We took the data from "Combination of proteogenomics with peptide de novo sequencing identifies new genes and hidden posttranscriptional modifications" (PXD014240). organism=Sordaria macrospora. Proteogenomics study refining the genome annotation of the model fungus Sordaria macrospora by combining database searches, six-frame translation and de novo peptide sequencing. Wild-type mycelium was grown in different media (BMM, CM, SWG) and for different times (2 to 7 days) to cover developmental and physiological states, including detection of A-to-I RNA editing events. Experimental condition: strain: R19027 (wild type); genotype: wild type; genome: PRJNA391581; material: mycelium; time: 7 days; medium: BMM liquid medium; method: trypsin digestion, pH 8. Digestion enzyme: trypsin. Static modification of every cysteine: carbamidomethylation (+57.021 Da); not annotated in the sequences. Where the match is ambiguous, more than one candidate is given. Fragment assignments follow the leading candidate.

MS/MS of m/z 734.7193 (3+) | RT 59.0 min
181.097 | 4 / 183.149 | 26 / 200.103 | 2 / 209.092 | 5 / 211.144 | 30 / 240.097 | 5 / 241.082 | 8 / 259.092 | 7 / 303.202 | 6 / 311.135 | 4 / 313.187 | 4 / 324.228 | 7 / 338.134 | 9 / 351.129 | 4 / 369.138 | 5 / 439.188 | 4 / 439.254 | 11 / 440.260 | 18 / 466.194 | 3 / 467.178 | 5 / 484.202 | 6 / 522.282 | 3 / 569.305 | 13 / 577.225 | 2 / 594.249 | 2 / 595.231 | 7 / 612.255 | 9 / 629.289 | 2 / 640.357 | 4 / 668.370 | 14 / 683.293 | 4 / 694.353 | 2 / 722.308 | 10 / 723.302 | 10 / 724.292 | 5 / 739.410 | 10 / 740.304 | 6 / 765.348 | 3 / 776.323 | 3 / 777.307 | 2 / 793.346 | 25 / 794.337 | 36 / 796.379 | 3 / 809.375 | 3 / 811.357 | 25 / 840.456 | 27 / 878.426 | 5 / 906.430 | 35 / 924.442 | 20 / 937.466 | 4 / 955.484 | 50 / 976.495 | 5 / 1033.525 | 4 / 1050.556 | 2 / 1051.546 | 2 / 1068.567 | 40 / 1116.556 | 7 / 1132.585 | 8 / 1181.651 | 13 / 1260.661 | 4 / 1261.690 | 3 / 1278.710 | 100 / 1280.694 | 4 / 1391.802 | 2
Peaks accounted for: 303.202 [y3 +GVK] | 440.260 [y4 +H] | 569.305 [y5 +E] | 668.370 [y6 +V] | 739.410 [y7 +A] | 840.456 [y8 +T] | 955.484 [y9 +D] | 1068.567 [y10 +I] | 1181.651 [y11 +L] | 1278.710 [y12 +P] | 484.202 [b4] | 811.357 [b7 +QQA] | 924.442 [b8 +I] | 937.466 [y9-H2O] | 1050.556 [y10-H2O] | 1051.546 [y10-NH3] | 209.092 [b2-NH3] | 338.134 [b3-NH3] | 466.194 [b4-H2O] | 467.178 [b4-NH3] | 594.249 [b5-H2O] | 595.231 [b5-NH3] | 722.308 [b6-H2O] | 793.346 [b7-H2O] | 794.337 [b7-NH3] | 906.430 [b8-H2O] | 183.149 [internal-IP-CO] | 200.103 [internal-QA] | 211.144 [internal-IP] | 241.082 [internal-EE-H2O] | 259.092 [internal-EE] | 313.187 [internal-QAI] | 324.228 [internal-IPL] | 439.254 [internal-PLID]
Putative peptide: QPEEQQAIPLIDTAVEHGVK
Confidence: 99%
Modifications: none
Error: +1.5 ppm
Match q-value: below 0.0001
Protein: NmrA-like domain-containing protein (SMACR_05656, A0A8S8ZG92)
Protein positions: 93-112
Precursor neutral mass: 2201.136 Da
Order not fixed by the main ion series: Q1-E4, Q5-A7, G18-K20